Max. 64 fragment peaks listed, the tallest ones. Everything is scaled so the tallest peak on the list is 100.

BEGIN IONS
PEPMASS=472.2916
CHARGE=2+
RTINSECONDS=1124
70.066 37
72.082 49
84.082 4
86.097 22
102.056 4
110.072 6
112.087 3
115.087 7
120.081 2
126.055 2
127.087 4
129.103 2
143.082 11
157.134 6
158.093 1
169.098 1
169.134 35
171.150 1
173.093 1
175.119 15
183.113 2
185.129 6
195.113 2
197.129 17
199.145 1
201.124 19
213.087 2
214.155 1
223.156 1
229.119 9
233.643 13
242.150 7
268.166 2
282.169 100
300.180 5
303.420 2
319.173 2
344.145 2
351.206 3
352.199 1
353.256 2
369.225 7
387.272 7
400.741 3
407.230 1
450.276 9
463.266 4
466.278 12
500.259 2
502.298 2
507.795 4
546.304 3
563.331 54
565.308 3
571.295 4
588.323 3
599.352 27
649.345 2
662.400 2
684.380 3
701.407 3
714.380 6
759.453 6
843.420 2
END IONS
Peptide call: LAPVPPPPR
Est. probability: 0.99
Modifications: none
Molecular formula: C45H74N12O10
Theoretical neutral mass: 942.5651 Da
Error: +3.8 ppm
Bond coverage: 6 of 8
From protein: DUF2589 domain-containing protein (NITINOP_2017, A0A0S4KUK3)
Protein positions: 149-157
Species: Candidatus Nitrospira
Precursor neutral mass: 942.569 Da
Labelled peaks: 70.07 [immonium P], 72.08 [immonium V], 86.10 [immonium L/I], 112.09 [immonium R-NH3], 157.13 [a2], 158.09 [y1-NH3], 169.10 [AP internal], 169.13 [PV-CO internal], 175.12 [y1], 185.13 [b2], 195.11 [PP internal], 197.13 [PV internal], 233.64 [y4^2+], 268.17 [APV internal], 282.17 [y5^2+], 352.20 [y3-NH3], 369.23 [y3], 466.28 [y4], 546.30 [y5-NH3], 563.33 [y5], 662.40 [y6], 759.45 [y7]
Looks chimeric with: VEDPDLVR/2 at m/z 471.75, with 229.12 [b2], 344.15 [b3], 387.27 [y3], 502.30 [y4], 599.35 [y5], 714.38 [y6], 843.42 [y7]

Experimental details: Sample organism: Candidatus Nitrospira inopinata. Digest: trypsin. Fragmentation: HCD; instrument: Q Exactive HF.